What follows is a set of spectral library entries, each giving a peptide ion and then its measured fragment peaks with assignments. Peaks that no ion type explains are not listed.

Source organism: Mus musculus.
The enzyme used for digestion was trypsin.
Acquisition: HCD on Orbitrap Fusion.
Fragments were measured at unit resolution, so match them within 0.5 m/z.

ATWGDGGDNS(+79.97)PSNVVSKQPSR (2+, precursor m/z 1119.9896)
159.11	65 <imm W>,
175.11	71 <y1>,
359.26	321 <y3>,
360.14	60 <y3 13C>,
487.29	127 <y4>,
488.21	22 <y4 13C>,
503.29	21 <a5>,
615.36	42 <y5>,
684.41	29 <y6-H2O>,
702.39	204 <y6>,
703.39	60 <y6 13C>,
760.35	44 <b8>,
801.54	88 <y7>,
806.10	117 <y16-H3PO4++>,
855.01	146 <y16++>,
892.20	103 <y18-H3PO4++ or b18-H3PO4++>,
900.56	69 <y8>,
940.59	69 <b19-H3PO4++>,
943.32	97 <b10-H3PO4>,
1034.21	76 <y19++>,
1071.32	999 <p-H3PO4++>,
1111.29	267 <p-H2O++>,
1198.69	239 <y11>,
1199.73	152 <y11 13C>,
1267.59	55 <y12-H3PO4>,
1268.64	21 <y12-H3PO4 13C>,
1340.61	33 <b14-H3PO4>,
1365.66	21 <y12>,
1381.69	24 <y13-H3PO4>,
1382.85	24 <y13-H3PO4 13C>
Estimated confidence: 95%

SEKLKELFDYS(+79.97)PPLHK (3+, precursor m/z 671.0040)
120.25	99 <imm F>,
129.17	388 <y1-H2O>,
136.15	222 <imm Y>,
147.15	162 <y1>,
189.15	186 <a2>,
217.17	145 <b2>,
284.28	125 <y2>,
296.40	120 <y5++>,
330.96	142 <y6-H3PO4++>,
345.25	47 <b3>,
412.52	241 <y7-H3PO4++>,
414.94	80 <b7++>,
458.36	115 <b4>,
488.49	91 <b8++>,
494.38	95 <y4>,
591.46	508 <y5>,
638.54	999 <p-H3PO4+++>,
758.47	92 <y6>,
823.50	172 <y7-H3PO4>,
824.49	97 <y7-H3PO4 13C>,
828.59	128 <b7>,
849.26	189 <y14-H3PO4++>,
921.44	77 <y7>,
938.51	143 <y8-H3PO4>,
939.49	97 <y8-H3PO4 13C>,
1036.47	90 <y8>,
1037.50	68 <y8 13C>,
1085.57	53 <y9-H3PO4>,
1090.62	89 <b9>,
1091.58	72 <b9 13C>,
1183.54	36 <y9>,
1322.69	39 <b11-H3PO4>
Estimated confidence: 99%